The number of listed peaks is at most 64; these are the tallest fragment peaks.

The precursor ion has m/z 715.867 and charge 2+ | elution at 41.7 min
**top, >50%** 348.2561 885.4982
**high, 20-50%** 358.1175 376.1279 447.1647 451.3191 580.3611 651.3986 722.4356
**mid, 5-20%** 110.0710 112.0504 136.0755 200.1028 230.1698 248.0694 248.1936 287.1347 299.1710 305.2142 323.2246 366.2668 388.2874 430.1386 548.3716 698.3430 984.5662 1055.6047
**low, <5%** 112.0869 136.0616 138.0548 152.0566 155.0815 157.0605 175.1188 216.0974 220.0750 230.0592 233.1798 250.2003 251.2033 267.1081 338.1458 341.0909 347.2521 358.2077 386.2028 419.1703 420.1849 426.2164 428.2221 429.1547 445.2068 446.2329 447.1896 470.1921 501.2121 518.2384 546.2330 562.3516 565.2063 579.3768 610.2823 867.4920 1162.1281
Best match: C[Carbamidomethyl]SQAVYAAEK[TMTpro]
Confidence: confident
Mods: carbamidomethylation on C1 and a TMTpro tag on K10
Elemental formula: C55[13C]7H100N14[15N]2O20S
Monoisotopic mass: 1429.7196 Da
Explained intensity: 59%
Bond coverage: 8 of 9
Protein match: Cysteine and glycine-rich protein 1 (Csrp1, P47875)
Position in protein: 122-131
Protein's organism: Rattus norvegicus
Observed mass: 1429.719 Da
Peak identities: 136.0755: imm. Y, 200.1028: internal QA, 216.0974: internal SQ, 220.0750: a2, 230.0592: b2-H2O, 248.0694: b2, 287.1347: internal SQA, 299.1710: internal QAV, 305.2142: tag ion, 358.1175: b3-H2O, 376.1279: b3, 386.2028: internal SQAV, 419.1703: a4, 429.1547: b4-H2O, 430.1386: b4-NH3, 447.1647: b4, 451.3191: y1, 518.2384: a5, 546.2330: b5, 562.3516: y2-H2O, 580.3611: y2, 651.3986: y3, 722.4356: y4, 867.4920: y5-H2O, 885.4982: y5, 984.5662: y6, 1055.6047: y7

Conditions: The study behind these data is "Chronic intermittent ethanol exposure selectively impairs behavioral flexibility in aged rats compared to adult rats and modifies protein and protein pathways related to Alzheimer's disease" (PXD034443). Organism: Rattus norvegicus. Recorded for this sample: material: hippocampus; time: aged (70 weeks old at start); extract: phosphopeptide enrichment; tmt mix: ethanol gavage and water gavage rats; fraction: 5. Protease for the digest: trypsin. Instrument for these spectra: Q Exactive HF.